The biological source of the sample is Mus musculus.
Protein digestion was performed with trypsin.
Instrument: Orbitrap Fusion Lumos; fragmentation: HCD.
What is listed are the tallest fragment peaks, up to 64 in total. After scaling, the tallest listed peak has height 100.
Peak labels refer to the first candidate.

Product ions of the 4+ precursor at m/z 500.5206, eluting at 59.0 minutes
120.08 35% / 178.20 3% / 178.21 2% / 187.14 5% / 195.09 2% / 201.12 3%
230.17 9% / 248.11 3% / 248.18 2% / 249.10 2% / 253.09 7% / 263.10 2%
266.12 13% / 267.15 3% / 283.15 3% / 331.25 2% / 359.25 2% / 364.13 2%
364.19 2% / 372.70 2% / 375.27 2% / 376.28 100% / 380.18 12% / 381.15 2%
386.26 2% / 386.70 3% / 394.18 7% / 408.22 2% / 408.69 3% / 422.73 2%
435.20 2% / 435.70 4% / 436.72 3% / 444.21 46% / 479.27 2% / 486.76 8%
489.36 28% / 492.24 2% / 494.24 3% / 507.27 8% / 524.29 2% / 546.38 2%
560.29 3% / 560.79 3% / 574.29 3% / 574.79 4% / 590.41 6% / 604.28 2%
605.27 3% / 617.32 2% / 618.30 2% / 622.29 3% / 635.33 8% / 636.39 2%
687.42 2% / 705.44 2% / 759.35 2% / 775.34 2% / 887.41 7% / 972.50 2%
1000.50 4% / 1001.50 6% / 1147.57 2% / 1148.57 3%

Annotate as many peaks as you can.
  376.28 y1
  489.36 y2
  590.41 y3
  705.44 y4
  266.12 b3
  394.18 b4
  507.27 b5
  635.33 b6
  386.70 b7++
  887.41 b8
  444.21 b8++
  1000.50 b9
  1147.57 b10
  574.29 b10++
  359.25 y1-NH3
  687.42 y4-H2O
  248.11 b3-H2O
  617.32 b6-H2O
  618.30 b6-NH3
  435.20 b8-H2O++
  435.70 b8-NH3++
  492.24 b9-NH3++
  479.27 a5
  972.50 a9
  195.09 int. GH
  253.09 int. HD
  263.10 int. FD
  381.15 int. QHD
  494.24 int. LQHD
  120.08 imm(F)
  230.17 intact tag
  574.79 b10++ isotope

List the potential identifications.
AGHQLQHDLFFDTLK[TMT6plex] 0.99

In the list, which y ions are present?
y1, y2, y3 and y4.

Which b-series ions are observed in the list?
b3, b4, b5, b6, b7, b8, b9 and b10.